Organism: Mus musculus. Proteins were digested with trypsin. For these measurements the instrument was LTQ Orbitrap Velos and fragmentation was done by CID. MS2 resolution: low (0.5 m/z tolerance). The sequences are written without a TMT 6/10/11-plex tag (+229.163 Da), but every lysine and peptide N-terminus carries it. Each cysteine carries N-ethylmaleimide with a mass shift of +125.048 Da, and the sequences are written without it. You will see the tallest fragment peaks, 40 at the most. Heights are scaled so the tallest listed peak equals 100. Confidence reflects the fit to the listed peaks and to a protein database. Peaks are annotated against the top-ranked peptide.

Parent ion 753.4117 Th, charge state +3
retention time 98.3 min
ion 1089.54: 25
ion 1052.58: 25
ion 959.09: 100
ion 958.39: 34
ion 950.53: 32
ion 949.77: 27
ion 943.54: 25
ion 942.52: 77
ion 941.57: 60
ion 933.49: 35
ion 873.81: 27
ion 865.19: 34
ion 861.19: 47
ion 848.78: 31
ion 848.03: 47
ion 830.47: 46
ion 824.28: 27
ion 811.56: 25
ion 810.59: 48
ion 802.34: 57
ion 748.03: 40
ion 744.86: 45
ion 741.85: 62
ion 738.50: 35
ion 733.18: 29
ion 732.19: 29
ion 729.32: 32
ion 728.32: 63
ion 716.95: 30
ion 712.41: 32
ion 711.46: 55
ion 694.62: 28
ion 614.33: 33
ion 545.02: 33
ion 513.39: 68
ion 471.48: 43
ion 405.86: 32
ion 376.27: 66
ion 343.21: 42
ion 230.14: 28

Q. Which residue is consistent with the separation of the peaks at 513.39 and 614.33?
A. Here the gap is 100.94, a match for threonine (T) with its residue mass of 101.05.

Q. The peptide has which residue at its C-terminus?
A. That is lysine (K).

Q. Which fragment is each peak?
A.
- b1, 343.21
- y1, 376.27
- b7 2+, 471.48
- y2, 513.39
- b8 2+, 545.02
- y3, 614.33
- b5, 711.46
- b5 M+1, 712.41
- y4, 728.32
- y4 M+1, 729.32
- b6, 810.59
- b6 M+1, 811.56
- b13 2+, 873.81
- b7, 941.57
- y6, 942.52
- y6 M+1, 943.54
- y14 2+, 958.39

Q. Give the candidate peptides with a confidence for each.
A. LPAAEVMFCTLNTHK
Estimated probability: 99%

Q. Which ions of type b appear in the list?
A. b1, b5, b6, b7, b8 and b13.